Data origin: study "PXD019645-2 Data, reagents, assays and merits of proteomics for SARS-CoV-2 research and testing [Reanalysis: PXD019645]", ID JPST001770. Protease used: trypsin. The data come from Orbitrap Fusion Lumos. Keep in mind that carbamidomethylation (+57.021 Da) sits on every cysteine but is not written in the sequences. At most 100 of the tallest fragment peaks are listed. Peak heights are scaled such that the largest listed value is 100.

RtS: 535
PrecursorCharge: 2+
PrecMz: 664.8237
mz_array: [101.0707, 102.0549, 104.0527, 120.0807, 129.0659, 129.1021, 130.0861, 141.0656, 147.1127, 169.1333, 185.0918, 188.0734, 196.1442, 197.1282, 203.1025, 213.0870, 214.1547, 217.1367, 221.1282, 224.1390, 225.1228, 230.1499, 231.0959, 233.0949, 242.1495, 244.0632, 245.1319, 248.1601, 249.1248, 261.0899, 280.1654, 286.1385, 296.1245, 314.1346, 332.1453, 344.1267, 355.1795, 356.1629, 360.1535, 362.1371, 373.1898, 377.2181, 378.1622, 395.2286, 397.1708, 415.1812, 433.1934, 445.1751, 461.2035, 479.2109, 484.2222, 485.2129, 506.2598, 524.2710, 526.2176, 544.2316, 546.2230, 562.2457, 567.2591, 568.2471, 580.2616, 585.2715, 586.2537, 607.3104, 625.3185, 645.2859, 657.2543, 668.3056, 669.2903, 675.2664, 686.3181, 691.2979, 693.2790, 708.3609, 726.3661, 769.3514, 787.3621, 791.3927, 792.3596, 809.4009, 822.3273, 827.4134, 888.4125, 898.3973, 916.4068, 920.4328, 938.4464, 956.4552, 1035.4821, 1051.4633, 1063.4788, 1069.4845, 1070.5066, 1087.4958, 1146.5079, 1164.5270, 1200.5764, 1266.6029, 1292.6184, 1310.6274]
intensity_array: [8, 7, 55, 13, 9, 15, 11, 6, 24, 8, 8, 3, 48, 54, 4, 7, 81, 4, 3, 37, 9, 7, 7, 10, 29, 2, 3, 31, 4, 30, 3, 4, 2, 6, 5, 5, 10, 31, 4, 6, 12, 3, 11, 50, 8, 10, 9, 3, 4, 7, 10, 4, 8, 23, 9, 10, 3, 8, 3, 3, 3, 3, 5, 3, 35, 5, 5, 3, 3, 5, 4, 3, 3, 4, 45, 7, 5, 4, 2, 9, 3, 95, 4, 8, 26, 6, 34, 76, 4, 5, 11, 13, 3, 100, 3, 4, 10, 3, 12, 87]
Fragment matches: 147.1127 (y1), 248.1601 (y2), 395.2286 (y3), 524.2710 (y4), 625.3185 (y5), 726.3661 (y6), 827.4134 (y7), 956.4552 (y8), 1087.4958 (y9), 1200.5764 (y10), 242.1495 (b2), 373.1898 (b3), 129.1021 (y1-H2O), 130.0861 (y1-NH3), 230.1499 (y2-H2O), 377.2181 (y3-H2O), 506.2598 (y4-H2O), 607.3104 (y5-H2O), 708.3609 (y6-H2O), 809.4009 (y7-H2O), 938.4464 (y8-H2O), 1069.4845 (y9-H2O), 224.1390 (b2-H2O), 225.1228 (b2-NH3), 355.1795 (b3-H2O), 356.1629 (b3-NH3), 484.2222 (b4-H2O), 585.2715 (b5-H2O), 586.2537 (b5-NH3), 686.3181 (b6-H2O), 787.3621 (b7-H2O), 916.4068 (b8-H2O), 1063.4788 (b9-H2O), 1164.5270 (b10-H2O), 101.0707 (a1), 214.1547 (a2), 185.0918 (int. TT-H2O), 203.1025 (int. TT), 213.0870 (int. ET-H2O), 217.1367 (int. LM-CO), 221.1282 (int. FT-CO), 231.0959 (int. ET), 233.0949 (int. ME-CO), 245.1319 (int. LM), 249.1248 (int. FT), 261.0899 (int. ME), 314.1346 (int. ETT-H2O), 332.1453 (int. ETT), 344.1267 (int. MET-H2O), 360.1535 (int. TEF-H2O), 362.1371 (int. MET), 378.1622 (int. TEF), 433.1934 (int. ETTT), 479.2109 (int. TTEF), 102.0549 (imm(E)), 104.0527 (imm(M)), 120.0807 (imm(F))
Call: QLMETTTEFTK, 99%
Mods: none; Molecular formula: C57H93N13O21S; Monoisotopic mass: 1327.6330 Da; Cleavages seen: 10 of 10; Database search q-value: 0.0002